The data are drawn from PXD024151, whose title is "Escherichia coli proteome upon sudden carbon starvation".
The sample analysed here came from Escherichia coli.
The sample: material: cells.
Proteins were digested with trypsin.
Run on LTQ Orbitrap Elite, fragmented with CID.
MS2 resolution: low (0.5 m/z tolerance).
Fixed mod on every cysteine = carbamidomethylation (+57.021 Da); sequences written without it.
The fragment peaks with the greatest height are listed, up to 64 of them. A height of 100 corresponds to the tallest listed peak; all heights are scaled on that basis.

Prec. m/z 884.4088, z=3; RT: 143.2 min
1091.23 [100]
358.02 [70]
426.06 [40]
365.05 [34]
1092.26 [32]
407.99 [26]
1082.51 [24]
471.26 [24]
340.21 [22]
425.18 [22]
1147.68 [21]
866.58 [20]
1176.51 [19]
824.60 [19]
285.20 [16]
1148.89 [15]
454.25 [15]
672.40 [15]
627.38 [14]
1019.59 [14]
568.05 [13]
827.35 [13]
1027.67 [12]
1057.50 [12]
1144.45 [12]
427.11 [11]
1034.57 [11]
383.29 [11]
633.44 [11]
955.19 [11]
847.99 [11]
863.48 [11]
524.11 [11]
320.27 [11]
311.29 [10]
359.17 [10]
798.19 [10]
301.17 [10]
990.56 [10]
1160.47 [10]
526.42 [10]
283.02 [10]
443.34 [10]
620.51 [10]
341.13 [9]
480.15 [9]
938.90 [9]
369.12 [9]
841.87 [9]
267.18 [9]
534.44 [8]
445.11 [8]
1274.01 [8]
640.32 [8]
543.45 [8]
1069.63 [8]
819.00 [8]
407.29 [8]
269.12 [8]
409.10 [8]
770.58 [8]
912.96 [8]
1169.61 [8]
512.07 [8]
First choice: no reliable match